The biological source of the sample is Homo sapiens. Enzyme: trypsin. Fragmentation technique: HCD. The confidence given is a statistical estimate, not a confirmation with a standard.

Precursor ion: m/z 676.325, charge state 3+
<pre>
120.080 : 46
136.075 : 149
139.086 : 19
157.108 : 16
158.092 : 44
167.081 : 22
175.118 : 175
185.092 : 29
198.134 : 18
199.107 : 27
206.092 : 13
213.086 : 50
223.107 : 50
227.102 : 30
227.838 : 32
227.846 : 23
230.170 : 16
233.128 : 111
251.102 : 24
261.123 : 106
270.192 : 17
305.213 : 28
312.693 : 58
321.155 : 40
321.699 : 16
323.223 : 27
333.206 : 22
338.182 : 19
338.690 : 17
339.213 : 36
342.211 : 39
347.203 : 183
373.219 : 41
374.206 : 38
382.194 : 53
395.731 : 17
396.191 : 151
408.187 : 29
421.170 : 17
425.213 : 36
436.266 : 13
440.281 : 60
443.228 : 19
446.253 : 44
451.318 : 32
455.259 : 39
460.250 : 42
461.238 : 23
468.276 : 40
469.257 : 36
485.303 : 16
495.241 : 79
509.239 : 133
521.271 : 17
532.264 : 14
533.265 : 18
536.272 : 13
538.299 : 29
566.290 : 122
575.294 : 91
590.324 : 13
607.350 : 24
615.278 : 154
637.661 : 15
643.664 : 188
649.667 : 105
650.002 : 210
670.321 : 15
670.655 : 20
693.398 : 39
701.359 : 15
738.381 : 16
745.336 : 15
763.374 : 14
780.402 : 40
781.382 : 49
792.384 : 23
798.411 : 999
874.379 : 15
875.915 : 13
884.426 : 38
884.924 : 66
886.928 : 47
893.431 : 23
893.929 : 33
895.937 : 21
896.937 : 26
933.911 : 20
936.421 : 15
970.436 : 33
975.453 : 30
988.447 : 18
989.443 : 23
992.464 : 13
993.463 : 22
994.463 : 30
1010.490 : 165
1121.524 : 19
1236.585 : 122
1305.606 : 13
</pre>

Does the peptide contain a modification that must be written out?
Yes, this peptide carries a TMTpro tag on the N-terminus and phosphorylation on S3.

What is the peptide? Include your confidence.
(tmtpro)-YRS(ph)PEPDPYLSYR (confidence 99%)

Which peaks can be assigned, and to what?
imm. Y	136.075
y1-H2O	157.108
y1-NH3	158.092
y1	175.118
int PD-CO	185.092
int PE-CO	199.107
int PD	213.086
int SY-CO	223.107
int PE	227.102
int PY-CO	233.128
int SY	251.102
int PY	261.123
tag ion	305.213
b2++	312.693
y2-NH3	321.155
y2	338.182
b3-H3PO4++	347.203
int PYL	374.206
b4-H3PO4++	395.731
b3++	396.191
y3-NH3	408.187
y3	425.213
a1	440.281
b5-H3PO4++	460.250
int PYLS	461.238
b1	468.276
b5++	509.239
y4-NH3	521.271
y4	538.299
b7-H3PO4++	566.290
b2-NH3	607.350
b7++	615.278
prec-H3PO4+++	643.664
prec-H2O+++	670.321
prec-H2O+++ 13C	670.655
b3-H3PO4	693.398
y5	701.359
b9++	745.336
a3	763.374
y6-H2O	780.402
y6-NH3	781.382
y6	798.411
y8-NH3	993.463
y8	1010.490
y9-H2O	1121.524
y10	1236.585
y11-H3PO4	1305.606

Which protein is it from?
Dual specificity protein kinase CLK3 (CLK3, P49761), residues 7 to 19.

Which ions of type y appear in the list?
y1, y2, y3, y4, y5, y6, y8 and y10.